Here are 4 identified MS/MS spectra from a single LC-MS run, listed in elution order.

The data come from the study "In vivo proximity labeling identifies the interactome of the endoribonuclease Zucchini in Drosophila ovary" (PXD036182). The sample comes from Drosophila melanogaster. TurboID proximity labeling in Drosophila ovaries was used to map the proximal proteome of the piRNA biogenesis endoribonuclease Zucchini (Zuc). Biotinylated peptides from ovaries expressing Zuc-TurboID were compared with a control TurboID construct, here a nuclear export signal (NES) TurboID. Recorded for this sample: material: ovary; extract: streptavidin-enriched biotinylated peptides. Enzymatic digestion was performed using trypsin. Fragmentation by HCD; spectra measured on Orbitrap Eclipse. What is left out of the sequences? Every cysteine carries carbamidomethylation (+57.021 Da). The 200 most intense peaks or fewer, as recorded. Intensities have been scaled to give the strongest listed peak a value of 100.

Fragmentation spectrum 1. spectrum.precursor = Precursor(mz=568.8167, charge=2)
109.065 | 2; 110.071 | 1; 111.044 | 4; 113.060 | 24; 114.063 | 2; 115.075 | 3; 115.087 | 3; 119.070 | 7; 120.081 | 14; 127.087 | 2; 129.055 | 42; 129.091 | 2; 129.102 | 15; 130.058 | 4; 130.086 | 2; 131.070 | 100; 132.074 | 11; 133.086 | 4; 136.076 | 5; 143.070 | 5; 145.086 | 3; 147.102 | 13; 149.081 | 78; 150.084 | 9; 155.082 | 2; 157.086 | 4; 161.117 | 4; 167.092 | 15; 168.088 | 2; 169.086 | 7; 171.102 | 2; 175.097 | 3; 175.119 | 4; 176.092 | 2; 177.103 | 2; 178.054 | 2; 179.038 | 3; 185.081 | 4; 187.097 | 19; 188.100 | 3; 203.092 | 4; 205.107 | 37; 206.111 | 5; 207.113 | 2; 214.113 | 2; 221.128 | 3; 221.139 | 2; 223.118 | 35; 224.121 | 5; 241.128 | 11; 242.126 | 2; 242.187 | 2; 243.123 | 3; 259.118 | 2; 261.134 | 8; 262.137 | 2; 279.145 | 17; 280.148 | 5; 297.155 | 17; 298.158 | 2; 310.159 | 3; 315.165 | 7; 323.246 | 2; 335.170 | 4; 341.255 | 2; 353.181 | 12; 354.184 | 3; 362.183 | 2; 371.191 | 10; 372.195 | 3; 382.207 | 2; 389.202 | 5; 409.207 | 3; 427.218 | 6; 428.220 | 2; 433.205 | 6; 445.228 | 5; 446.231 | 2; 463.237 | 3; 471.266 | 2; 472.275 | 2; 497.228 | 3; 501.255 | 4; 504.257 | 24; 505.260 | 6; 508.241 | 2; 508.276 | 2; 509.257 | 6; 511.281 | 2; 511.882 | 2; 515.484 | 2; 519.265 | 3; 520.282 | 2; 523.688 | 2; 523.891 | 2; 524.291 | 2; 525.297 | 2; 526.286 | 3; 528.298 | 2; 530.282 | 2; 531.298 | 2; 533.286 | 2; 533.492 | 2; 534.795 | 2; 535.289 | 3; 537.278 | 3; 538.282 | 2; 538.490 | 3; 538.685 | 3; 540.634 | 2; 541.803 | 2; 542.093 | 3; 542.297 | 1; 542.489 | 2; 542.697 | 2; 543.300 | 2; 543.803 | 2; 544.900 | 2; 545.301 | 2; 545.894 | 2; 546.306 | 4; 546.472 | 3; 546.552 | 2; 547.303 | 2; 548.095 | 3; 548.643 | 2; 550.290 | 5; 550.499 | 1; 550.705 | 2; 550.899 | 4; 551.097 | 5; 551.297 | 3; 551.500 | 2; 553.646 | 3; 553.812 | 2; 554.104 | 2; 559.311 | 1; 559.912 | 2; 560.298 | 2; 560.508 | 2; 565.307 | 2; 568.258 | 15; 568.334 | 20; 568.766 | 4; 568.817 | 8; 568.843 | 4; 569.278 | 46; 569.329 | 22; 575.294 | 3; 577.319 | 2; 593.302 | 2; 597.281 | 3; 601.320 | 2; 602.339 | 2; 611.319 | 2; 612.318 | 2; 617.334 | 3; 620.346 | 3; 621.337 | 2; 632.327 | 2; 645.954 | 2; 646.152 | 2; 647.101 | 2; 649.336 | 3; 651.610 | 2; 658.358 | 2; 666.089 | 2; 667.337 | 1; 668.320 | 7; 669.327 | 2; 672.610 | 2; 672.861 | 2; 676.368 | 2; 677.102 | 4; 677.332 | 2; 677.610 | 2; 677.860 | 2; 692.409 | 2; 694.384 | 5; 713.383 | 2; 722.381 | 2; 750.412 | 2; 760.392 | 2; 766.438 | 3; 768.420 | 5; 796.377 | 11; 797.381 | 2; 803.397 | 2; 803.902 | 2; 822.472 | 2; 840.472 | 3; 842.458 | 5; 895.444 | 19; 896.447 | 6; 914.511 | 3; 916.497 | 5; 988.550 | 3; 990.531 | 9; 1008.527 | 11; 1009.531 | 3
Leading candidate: KLVQAYMQR (confidence 0.90)
Molecular formula: C50H85N15O13S; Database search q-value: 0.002; Protein: Vitellogenin-1 (Yp1, P02843)
Marked peaks: 136.076 is immonium Y, 175.119 is y1, 242.187 is b2, 323.246 is b3-H2O, 341.255 is b3, 560.298 is p-NH3 2+, 568.817 is p 2+, 597.281 is y4, 668.320 is y5, 669.327 is y5 iso1, 796.377 is y6, 797.381 is y6 iso1, 895.444 is y7, 896.447 is y7 iso1, 1008.527 is y8, 1009.531 is y8 iso1

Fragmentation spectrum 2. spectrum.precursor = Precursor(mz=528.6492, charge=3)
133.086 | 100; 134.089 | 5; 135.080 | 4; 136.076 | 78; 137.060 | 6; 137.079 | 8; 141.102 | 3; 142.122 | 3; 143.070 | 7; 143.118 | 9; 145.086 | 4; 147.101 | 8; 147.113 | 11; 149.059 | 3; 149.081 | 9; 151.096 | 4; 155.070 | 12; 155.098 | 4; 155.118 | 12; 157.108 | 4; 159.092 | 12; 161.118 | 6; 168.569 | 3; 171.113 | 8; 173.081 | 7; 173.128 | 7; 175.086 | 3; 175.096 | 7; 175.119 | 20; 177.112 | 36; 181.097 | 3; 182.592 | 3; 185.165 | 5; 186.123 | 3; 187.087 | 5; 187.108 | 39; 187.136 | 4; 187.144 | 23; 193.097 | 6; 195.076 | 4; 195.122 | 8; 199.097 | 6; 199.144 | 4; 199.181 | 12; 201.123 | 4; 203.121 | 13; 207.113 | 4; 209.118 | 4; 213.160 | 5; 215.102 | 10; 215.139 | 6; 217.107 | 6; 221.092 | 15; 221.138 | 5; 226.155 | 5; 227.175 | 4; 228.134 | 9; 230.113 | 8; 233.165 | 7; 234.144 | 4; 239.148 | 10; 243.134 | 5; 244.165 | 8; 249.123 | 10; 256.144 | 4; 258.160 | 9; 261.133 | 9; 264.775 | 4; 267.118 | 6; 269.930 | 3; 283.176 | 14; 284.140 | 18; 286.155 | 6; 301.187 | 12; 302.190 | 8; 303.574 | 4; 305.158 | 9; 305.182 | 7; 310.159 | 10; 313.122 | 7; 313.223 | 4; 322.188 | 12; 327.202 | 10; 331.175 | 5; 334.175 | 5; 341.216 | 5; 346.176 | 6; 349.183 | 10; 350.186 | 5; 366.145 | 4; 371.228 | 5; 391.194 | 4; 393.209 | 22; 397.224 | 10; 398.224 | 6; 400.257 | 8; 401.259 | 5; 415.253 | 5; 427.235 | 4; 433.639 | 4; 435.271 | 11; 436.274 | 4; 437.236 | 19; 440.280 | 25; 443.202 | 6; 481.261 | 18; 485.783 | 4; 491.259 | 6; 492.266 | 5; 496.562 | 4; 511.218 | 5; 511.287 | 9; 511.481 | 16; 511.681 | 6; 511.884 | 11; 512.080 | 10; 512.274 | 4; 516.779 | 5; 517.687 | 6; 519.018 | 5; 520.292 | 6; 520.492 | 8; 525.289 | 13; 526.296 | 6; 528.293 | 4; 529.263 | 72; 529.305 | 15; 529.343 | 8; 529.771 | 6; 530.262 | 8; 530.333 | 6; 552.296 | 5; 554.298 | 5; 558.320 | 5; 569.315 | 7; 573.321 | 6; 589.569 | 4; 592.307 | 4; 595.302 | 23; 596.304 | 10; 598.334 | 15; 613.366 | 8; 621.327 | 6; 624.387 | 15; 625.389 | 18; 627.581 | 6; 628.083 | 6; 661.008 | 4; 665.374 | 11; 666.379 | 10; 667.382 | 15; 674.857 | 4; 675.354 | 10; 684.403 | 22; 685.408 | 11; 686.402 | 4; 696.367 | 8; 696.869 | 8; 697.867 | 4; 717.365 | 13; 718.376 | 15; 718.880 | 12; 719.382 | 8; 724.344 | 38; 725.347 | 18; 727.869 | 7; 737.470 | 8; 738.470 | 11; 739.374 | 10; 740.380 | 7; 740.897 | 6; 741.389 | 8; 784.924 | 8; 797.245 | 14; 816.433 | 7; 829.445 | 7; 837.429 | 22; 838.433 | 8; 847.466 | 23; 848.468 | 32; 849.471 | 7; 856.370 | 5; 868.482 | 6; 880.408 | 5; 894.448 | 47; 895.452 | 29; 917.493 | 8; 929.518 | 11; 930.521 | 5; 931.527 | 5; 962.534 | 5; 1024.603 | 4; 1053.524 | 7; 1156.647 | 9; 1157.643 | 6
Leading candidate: KVLPWIYANVVGPK (confidence 0.99)
Molecular formula: C78H122N18O17; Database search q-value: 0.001; Protein: RH59310p (spidey, Q9W3N1)
Marked peaks: 136.076 is immonium Y, 137.079 is immonium Y iso1, 147.113 is y1, 151.096 is y3 2+, 159.092 is immonium W, 226.155 is y2-H2O, 244.165 is y2, 283.176 is y3-H2O, 301.187 is y3, 400.257 is y4, 613.366 is y6, 624.387 is b5, 667.382 is y7-NH3, 684.403 is y7, 685.408 is y7 iso1, 737.470 is b6, 847.466 is y8

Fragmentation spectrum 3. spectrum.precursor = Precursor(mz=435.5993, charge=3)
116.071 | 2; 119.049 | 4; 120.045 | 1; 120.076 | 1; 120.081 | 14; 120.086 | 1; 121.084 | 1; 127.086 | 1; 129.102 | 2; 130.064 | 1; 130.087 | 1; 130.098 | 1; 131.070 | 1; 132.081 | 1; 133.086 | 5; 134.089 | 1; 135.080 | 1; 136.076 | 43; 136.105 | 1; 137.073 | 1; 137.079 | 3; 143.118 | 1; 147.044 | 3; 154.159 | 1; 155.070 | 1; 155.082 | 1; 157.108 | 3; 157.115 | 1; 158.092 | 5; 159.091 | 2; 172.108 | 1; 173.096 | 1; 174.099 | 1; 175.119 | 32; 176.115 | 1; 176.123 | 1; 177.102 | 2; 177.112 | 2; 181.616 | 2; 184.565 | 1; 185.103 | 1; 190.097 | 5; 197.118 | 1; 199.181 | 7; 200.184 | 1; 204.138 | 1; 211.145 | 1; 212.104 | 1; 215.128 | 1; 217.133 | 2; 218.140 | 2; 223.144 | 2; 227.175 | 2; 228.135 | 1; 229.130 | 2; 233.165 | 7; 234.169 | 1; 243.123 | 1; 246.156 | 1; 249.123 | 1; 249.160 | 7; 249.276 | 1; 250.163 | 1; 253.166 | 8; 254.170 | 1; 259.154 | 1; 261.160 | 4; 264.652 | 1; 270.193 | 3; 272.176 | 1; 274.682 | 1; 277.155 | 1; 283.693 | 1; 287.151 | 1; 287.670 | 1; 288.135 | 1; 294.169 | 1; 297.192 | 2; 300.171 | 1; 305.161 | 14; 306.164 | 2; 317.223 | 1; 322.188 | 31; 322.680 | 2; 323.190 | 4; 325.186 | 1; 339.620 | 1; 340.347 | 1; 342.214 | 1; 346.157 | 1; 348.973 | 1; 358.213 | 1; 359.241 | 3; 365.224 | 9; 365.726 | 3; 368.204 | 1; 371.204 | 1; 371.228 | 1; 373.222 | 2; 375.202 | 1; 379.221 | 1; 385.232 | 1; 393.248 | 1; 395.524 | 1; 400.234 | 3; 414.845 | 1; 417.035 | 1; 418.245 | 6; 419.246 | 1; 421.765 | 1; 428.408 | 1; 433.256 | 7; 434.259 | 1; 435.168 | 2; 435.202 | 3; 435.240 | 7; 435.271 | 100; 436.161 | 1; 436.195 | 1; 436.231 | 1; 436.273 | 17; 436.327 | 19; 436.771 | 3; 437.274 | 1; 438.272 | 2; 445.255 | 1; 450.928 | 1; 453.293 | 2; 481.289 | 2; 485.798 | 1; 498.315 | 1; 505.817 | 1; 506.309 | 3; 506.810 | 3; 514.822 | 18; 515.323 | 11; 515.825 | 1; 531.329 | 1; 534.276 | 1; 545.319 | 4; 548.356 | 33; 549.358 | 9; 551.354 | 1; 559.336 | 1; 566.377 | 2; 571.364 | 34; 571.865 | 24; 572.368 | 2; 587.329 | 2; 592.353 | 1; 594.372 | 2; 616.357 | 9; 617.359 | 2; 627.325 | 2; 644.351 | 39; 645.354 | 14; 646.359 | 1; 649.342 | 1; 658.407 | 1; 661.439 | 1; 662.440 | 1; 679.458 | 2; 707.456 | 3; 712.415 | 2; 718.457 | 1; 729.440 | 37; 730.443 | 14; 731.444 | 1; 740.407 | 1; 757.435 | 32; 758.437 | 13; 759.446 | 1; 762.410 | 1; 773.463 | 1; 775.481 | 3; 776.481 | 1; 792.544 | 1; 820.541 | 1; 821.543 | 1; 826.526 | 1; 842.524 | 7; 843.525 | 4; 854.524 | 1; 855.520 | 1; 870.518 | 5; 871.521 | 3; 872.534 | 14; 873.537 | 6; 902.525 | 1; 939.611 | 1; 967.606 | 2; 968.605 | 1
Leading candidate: YLRPGGLLLFR (confidence 0.99)
Molecular formula: C63H101N17O13; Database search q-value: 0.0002
Marked peaks: 120.081 is immonium F, 121.084 is immonium F iso1, 127.086 is int PG-CO, 136.076 is immonium Y, 137.079 is immonium Y iso1, 155.082 is int PG, 157.108 is y1-H2O, 158.092 is y1-NH3, 175.119 is y1, 176.123 is y1 iso1, 199.181 is int LL-CO, 200.184 is int LL-CO iso1, 212.104 is int PGG, 217.133 is b3 2+, 218.140 is y3 2+, 227.175 is int LL, 228.135 is int GGL, 233.165 is int LF-CO, 234.169 is int LF-CO iso1, 249.160 is a2, 250.163 is a2 iso1, 261.160 is int LF, 270.193 is int LR, 274.682 is y4 2+, 277.155 is b2, 294.169 is b5 2+, 305.161 is y2-NH3, 306.164 is y2-NH3 iso1, 322.188 is y2, 322.680 is b6 2+, 323.190 is y2 iso1, 325.186 is int PGGL, 368.204 is int RPGG, 379.221 is b7 2+, 418.245 is y3-NH3, 419.246 is y3-NH3 iso1, 433.256 is b3, 434.259 is b3 iso1, 438.272 is int PGGLL, 506.309 is y9-NH3 2+, 506.810 is y9-NH3 2+ iso1, 514.822 is y9 2+, 515.323 is y9 2+ iso1, 515.825 is y9 2+ iso2, 531.329 is y4-NH3, 548.356 is y4, 549.358 is y4 iso1, 551.354 is int PGGLLL, 559.336 is a5, 571.364 is y10 2+, 571.865 is y10 2+ iso1, 572.368 is y10 2+ iso2, 587.329 is b5, 616.357 is a6, 617.359 is a6 iso1, 627.325 is b6-NH3, 644.351 is b6, 645.354 is b6 iso1, 646.359 is b6 iso2, 661.439 is y5, 662.440 is y5 iso1, 718.457 is y6, 729.440 is a7, 730.443 is a7 iso1, 731.444 is a7 iso2, 740.407 is b7-NH3, 757.435 is b7, 758.437 is b7 iso1, 759.446 is b7 iso2, 775.481 is y7, 776.481 is y7 iso1, 842.524 is a8, 843.525 is a8 iso1, 870.518 is b8, 871.521 is b8 iso1, 872.534 is y8, 873.537 is y8 iso1

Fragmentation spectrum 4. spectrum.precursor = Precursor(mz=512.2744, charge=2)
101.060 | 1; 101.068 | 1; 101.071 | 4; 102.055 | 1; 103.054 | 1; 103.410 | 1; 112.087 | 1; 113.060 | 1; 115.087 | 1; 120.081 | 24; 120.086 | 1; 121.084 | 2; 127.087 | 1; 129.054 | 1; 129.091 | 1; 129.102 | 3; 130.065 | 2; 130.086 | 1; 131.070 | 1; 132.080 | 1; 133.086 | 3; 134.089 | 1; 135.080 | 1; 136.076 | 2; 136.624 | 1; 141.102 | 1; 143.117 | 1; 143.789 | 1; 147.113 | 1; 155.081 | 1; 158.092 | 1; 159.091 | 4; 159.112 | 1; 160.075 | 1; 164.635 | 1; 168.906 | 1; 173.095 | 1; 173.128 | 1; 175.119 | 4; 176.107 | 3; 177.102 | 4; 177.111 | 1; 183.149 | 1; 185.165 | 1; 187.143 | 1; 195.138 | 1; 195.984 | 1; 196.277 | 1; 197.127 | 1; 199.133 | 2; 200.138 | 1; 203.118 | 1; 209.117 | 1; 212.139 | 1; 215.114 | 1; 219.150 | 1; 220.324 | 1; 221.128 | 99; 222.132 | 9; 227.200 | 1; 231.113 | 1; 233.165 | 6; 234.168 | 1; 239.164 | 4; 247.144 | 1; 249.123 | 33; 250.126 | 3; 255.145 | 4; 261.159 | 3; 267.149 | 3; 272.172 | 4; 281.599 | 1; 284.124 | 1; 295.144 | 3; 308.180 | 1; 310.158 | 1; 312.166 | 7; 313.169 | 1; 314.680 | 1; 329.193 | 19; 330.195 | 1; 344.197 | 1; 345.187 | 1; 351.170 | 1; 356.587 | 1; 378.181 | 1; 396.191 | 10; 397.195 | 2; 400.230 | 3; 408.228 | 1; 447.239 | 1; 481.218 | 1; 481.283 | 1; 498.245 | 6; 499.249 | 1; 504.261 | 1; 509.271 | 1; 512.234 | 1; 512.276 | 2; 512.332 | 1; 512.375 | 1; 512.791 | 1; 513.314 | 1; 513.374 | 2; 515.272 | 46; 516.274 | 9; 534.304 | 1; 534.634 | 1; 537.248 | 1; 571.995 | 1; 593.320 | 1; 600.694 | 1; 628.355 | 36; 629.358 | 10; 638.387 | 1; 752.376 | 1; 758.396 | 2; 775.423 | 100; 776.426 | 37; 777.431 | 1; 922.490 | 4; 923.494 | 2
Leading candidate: TFFLWGPR (confidence 0.99)
Molecular formula: C52H70N12O10; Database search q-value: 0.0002; Protein: MAGE superfamily member protein (MAGE, Q9ND98)
Marked peaks: 112.087 is immonium R-NH3, 120.081 is immonium F, 121.084 is immonium F iso1, 127.087 is int GP-CO, 155.081 is int GP, 158.092 is y1-NH3, 159.091 is immonium W, 175.119 is y1, 221.128 is a2, 222.132 is a2 iso1, 231.113 is b2-H2O, 233.165 is int FL-CO, 234.168 is int FL-CO iso1, 249.123 is b2, 250.126 is b2 iso1, 255.145 is y2-NH3, 261.159 is int FL, 267.149 is int FF-CO, 272.172 is y2, 295.144 is int FF, 312.166 is y3-NH3, 313.169 is y3-NH3 iso1, 314.680 is y5 2+, 329.193 is y3, 330.195 is y3 iso1, 378.181 is b3-H2O, 396.191 is b3, 397.195 is b3 iso1, 408.228 is int FFL, 447.239 is int FLW, 481.283 is a4, 498.245 is y4-NH3, 499.249 is y4-NH3 iso1, 504.261 is int FLWG, 509.271 is b4, 512.276 is p 2+, 515.272 is y4, 516.274 is y4 iso1, 628.355 is y5, 629.358 is y5 iso1, 752.376 is b6, 758.396 is y6-NH3, 775.423 is y6, 776.426 is y6 iso1, 777.431 is y6 iso2, 922.490 is y7, 923.494 is y7 iso1